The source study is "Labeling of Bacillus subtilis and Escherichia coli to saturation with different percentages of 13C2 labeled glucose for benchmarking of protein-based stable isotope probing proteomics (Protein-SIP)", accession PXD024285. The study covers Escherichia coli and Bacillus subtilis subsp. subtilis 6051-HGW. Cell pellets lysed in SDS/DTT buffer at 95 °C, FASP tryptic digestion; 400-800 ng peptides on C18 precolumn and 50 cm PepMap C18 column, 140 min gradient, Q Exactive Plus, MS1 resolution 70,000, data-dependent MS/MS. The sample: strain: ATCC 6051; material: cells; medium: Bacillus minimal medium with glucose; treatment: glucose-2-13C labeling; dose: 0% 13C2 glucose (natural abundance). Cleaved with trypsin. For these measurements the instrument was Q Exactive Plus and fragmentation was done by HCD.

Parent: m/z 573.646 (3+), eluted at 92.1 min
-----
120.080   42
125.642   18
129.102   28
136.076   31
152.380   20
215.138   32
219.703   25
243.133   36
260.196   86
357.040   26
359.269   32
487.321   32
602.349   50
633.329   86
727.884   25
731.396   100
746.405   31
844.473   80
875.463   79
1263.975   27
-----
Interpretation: KDLFELELEN[+0.9840]GAVLK (high)
Molecular formula: C78H127N17O26; Calculated monoisotopic mass: 1717.9138 Da; Backbone bonds with an ion: 8 of 14; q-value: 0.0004; Taxon: Bacillus subtilis; Neutral mass: 1717.916 Da; Order not fixed by the main ion series: K1-E5, G11-A12, L14-K15
Peak identities:
* 731.396 = y7
* 633.329 = b5
* 260.196 = y2
* 844.473 = y8
* 875.463 = b7
* 602.349 = y6
* 120.080 = imm F
* 243.133 = internal EL
* 487.321 = y5
* 215.138 = internal EL-CO
* 359.269 = y3
* 746.405 = b6
* 129.102 = y1-H2O